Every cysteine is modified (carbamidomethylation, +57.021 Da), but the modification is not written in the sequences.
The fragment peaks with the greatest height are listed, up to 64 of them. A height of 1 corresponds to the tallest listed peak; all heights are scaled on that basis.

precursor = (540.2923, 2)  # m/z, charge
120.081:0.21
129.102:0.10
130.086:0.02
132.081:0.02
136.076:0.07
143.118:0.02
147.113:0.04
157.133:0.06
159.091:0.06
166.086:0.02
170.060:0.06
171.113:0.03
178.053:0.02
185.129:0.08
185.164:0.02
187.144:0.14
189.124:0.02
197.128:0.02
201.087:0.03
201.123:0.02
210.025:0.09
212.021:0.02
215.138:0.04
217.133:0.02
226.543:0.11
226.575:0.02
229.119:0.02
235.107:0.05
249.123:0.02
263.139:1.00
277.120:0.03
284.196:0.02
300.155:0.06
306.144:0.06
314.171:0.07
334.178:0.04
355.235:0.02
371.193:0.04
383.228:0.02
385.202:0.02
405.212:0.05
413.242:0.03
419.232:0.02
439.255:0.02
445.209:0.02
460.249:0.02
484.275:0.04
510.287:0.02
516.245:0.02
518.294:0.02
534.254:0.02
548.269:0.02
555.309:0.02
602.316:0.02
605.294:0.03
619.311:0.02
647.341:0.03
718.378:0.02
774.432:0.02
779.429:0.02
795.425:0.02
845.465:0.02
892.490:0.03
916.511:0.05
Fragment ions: 166.09 (y(1)+ +F), 263.14 (y(2)+ +P), 185.13 (b(2)+ +LA), 314.17 (b(3)+ +E), 413.24 (b(4)+ +V), 484.28 (b(5)+ +A), 647.34 (b(6)+ +Y), 718.38 (b(7)+ +A), 157.13 (a(2)+), 143.12 (int. VA-CO), 171.11 (int. VA), 197.13 (int. VP), 201.09 (int. AE), 201.12 (int. EV-CO), 229.12 (int. EV), 235.11 (int. AY), 300.16 (int. AEV), 306.14 (int. AYA), 334.18 (int. VAY), 371.19 (int. AEVA), 405.21 (int. VAYA), 120.08 (imm F), 136.08 (imm Y)
Sequences that fit:
  LAEVAYAVPF - 0.99
Mods: none
Precursor mass error: +0.1 ppm
Share of listed intensity explained: 60%
Bonds covered: 8 of 9
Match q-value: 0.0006
Protein match: Tripartite tricarboxylate transporter substrate binding protein (Ferpe_0139, H9U9V1)
Protein positions: 282-291
Organism: Fervidobacterium pennivorans
Precursor neutral mass: 1078.570 Da
Termini: one end was not made by the enzyme

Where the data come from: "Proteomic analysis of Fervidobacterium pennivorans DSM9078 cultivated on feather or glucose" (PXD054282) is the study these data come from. Sampled organism(s): Fervidobacterium pennivorans DSM 9078. Experimental condition: strain: DSM 9078; genome: CP003260. Proteolysis was carried out with trypsin. MS instrument: Orbitrap Exploris 480.